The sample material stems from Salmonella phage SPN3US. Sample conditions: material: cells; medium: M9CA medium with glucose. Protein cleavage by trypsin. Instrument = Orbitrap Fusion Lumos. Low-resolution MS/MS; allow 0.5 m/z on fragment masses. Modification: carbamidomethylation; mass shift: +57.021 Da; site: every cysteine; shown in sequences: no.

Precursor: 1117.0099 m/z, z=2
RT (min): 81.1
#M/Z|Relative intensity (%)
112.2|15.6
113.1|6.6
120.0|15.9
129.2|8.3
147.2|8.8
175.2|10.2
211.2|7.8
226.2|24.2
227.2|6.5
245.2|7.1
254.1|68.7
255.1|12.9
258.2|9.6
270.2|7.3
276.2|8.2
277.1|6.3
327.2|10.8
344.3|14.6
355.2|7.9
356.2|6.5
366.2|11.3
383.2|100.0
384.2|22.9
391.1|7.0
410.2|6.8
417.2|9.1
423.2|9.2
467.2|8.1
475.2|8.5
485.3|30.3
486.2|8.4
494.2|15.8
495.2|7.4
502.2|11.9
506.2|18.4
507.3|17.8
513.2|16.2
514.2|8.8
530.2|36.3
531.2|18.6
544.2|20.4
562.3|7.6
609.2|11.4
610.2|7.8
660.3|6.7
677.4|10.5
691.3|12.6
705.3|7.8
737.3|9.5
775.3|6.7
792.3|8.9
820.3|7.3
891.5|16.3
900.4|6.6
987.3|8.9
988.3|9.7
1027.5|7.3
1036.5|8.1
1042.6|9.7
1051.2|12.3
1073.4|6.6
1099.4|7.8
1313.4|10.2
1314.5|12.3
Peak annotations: 147.2 is y1 +K | 276.2 is y2 +E | 423.2 is y3 +F | 494.2 is y4 +A | 609.2 is y5 +D | 737.3 is y6 +Q | 900.4 is y7 +Y | 987.3 is y8 +S | 254.1 is b2 +[+26.0157]-IN | 383.2 is b3 +E | 530.2 is b4 +F | 677.4 is b5 +F | 792.3 is b6 +D | 258.2 is y2-H2O | 366.2 is b3-NH3 | 513.2 is b4-NH3 | 660.3 is b5-NH3 | 775.3 is b6-NH3 | 112.2 is a1 | 226.2 is a2 | 355.2 is a3 | 502.2 is a4 | 120.0 is F immonium | 384.2 is b3 isotope
Best match: [+26.0157]-INEFFDQPTQSYQDAFEK, high
Calculated mass: 2232.0011 Da
Bonds covered: 13 of 17